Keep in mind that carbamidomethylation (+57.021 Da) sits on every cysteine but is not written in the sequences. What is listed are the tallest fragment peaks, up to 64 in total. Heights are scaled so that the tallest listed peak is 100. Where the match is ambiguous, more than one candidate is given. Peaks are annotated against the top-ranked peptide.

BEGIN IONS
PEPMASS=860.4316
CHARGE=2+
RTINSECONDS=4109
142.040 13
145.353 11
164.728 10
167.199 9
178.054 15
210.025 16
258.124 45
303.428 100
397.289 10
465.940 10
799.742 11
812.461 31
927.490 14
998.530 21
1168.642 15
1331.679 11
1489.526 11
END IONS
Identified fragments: b2 = 258.124, y7 = 812.461, y8 = 927.490, y9 = 998.530, y11 = 1168.642, y12 = 1331.679
Putative peptide: WAMYGLADGLEQLPR
How sure: 90%
Chemical formula: C78H118N20O22S | Monoisotopic mass: 1718.8450 Da | Mass error: +2.1 ppm | Intensity explained: 39% | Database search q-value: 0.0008 | Protein: Protoporphyrinogen oxidase (Dvir\GJ23564, B4LW33) | Residues: 232-246 | Taxon: Drosophila virilis | Residues the ladder does not order: W1-A2, G5-L6, G9-R15

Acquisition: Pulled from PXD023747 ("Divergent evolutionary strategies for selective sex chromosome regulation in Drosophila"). Species: Drosophila virilis. Sample details: treatment: FLAG pull-down of MSL2vir-FLAG; extract: anti-FLAG affinity purification, on-bead tryptic digest. The enzyme used for digestion was trypsin. Acquired on Q Exactive HF with HCD.